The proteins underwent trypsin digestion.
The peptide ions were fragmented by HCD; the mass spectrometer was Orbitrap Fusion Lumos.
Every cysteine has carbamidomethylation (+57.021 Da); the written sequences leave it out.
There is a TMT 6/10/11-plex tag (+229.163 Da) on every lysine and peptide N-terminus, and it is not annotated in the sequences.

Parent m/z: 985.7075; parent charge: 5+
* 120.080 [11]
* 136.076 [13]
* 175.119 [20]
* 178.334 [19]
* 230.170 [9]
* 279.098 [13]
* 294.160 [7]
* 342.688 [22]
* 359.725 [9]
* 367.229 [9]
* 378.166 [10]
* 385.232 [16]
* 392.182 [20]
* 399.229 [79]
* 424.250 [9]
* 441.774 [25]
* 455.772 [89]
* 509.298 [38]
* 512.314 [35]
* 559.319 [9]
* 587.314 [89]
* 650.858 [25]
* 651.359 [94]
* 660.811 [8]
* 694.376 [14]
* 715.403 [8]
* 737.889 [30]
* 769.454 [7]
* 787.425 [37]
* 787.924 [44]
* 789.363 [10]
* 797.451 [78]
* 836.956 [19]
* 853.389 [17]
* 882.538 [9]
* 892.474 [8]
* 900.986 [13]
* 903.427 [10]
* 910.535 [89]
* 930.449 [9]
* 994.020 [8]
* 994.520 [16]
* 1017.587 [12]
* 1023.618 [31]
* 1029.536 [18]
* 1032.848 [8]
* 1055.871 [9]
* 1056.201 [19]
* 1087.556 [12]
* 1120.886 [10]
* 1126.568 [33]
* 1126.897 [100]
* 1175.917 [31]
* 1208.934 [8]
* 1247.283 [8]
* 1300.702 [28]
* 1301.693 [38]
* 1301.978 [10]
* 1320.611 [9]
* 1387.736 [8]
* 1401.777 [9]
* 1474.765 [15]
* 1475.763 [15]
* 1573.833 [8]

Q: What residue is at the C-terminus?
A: R (arginine).

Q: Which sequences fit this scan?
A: HGYPLIIYDVFPDACKEFQDAGEQVVSSPADVAEKADR (confident)

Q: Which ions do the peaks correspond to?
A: 120.080 [Imm-F]; 136.076 [Imm-Y]; 175.119 [y1]; 230.170 [whole tag]; 279.098 [int(YD)]; 294.160 [b3++]; 342.688 [b4++]; 359.725 [y4++]; 367.229 [b1]; 378.166 [int(YDV)]; 392.182 [int(IYD)]; 399.229 [b5++]; 424.250 [b2]; 455.772 [b6++]; 509.298 [y7++]; 512.314 [b7++]; 559.319 [a3]; 587.314 [b3]; 650.858 [y10++]; 651.359 [b9++]; 694.376 [y11++]; 715.403 [int(PLIIYD)]; 737.889 [y12++]; 769.454 [a5]; 787.425 [y13++]; 787.924 [y13++ M+1]; 797.451 [b5]; 836.956 [y14++]; 882.538 [a6]; 892.474 [y15-NH3++]; 900.986 [y15++]; 910.535 [b6]; 930.449 [int(PDACKE)]; 994.020 [y17++]; 994.520 [y17++ M+1]; 1017.587 [y7]; 1023.618 [b7]; 1029.536 [y18++]; 1055.871 [y25+++]; 1056.201 [y25+++ M+1]; 1126.568 [y27+++]; 1126.897 [y27+++ M+1]; 1208.934 [b28+++]; 1300.702 [y10]; 1387.736 [y11]; 1474.765 [y12]; 1475.763 [y12 M+1]; 1573.833 [y13]

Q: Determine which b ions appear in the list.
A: b1, b2, b3, b4, b5, b6, b7, b9 and b28.

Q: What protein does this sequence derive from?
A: 3-hydroxyisobutyrate dehydrogenase, mitochondrial (HIBADH, P31937), residues 61 to 98.

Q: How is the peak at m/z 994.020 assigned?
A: The peak at m/z 994.020 comes from y17++, that is, the last 17 residues (GEQVVSSPADVAEKADR), charge 2+.

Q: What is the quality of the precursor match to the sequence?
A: The calculated m/z is 985.7072, so the error is +0.3 ppm.